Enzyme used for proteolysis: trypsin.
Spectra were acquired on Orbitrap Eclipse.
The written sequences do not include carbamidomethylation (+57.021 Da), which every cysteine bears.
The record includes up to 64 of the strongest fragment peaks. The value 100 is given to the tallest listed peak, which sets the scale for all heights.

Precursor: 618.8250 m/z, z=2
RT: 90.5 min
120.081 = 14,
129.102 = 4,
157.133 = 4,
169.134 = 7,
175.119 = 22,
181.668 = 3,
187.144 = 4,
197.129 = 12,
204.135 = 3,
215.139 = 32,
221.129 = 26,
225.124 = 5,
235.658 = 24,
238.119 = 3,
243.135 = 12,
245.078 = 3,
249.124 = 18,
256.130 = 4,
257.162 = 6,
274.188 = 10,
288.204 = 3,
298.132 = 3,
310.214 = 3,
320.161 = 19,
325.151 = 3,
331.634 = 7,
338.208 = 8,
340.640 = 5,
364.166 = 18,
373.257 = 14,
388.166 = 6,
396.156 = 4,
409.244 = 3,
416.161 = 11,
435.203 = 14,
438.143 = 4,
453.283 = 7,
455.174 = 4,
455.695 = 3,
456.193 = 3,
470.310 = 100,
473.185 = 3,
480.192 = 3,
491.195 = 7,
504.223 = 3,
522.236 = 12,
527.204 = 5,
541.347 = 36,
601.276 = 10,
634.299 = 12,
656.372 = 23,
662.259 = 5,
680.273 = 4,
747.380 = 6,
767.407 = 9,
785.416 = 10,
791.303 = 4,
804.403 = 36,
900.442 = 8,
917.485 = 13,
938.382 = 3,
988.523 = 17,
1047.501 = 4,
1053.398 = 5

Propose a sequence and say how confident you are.
TFAIGLGCELR
Chance of being right: 99%

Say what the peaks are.
y1 175.119
y2 288.204
y5 634.299
y6 747.380
y7 804.403
y8 917.485
y9 988.523
b2 249.124
b3 320.161
a2 221.129
internal GLGC 388.166
F immonium 120.081

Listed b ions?
b2 and b3.

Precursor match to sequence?
The calculated m/z is 618.8239, so the error is +1.8 ppm.